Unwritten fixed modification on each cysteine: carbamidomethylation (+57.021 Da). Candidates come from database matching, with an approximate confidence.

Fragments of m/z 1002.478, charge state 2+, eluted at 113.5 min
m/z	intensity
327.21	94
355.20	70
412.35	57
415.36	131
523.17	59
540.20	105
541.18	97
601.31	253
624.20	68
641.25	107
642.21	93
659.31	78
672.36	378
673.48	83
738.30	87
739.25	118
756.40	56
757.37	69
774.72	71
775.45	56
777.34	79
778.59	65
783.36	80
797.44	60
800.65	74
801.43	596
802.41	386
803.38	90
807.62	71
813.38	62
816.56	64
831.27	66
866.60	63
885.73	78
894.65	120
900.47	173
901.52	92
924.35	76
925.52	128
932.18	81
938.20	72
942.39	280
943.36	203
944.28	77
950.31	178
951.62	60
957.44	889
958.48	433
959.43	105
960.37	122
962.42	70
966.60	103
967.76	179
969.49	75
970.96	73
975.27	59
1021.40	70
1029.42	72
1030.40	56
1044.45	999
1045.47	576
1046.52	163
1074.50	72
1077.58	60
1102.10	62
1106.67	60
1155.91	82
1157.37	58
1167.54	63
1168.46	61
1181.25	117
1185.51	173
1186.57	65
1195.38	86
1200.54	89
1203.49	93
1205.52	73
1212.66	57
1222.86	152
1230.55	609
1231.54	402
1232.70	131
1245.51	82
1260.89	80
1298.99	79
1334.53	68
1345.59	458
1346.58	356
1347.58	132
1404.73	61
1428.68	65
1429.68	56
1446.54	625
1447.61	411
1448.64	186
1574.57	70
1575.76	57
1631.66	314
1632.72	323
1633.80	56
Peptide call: ESGVGQTDWSGVEAGEFLK[+8.0142] - 0.99
Elemental formula: C81[13C]6H130N20[15N]2O32; Calculated monoisotopic mass: 2002.9363 Da; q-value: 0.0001; Protein's organism: Homo sapiens; Stretches of unproven order: E1-S2, G3-V4, G5-Q6, G15-E16, F17-K19
Explained peaks:
ion	m/z
b4-H2O	355.20
y3	415.36
b6-H2O	540.20
y5	601.31
b7-H2O	641.25
b7	659.31
y6	672.36
y6 isotope	673.48
b8-H2O	756.40
b8-NH3	757.37
y7-H2O	783.36
y7	801.43
y7 isotope	802.41
y17^2+	894.65
y8	900.47
y8 isotope	901.52
b9-H2O	942.39
y9	957.44
y9 isotope	958.48
b9	960.37
b10-H2O	1029.42
y10	1044.45
y10 isotope	1045.47
b12-H2O	1185.51
b12	1203.49
y11-H2O	1212.66
y11	1230.55
y11 isotope	1231.54
y12	1345.59
y12 isotope	1346.58
y13-H2O	1428.68
y13	1446.54
y13 isotope	1447.61
y15	1631.66
y15 isotope	1632.72

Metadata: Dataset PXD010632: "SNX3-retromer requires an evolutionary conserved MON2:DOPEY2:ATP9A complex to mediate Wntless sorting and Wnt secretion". Sample organism: Homo sapiens. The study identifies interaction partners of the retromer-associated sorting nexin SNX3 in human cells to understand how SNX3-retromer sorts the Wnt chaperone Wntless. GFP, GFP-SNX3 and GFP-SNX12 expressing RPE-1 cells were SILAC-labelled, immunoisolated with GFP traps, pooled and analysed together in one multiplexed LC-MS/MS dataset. Proteins were proteolysed with trypsin. The measurements used LTQ Orbitrap Velos as the mass spectrometer and CID for fragmentation. Fragments were measured at unit resolution, so match them within 0.5 m/z.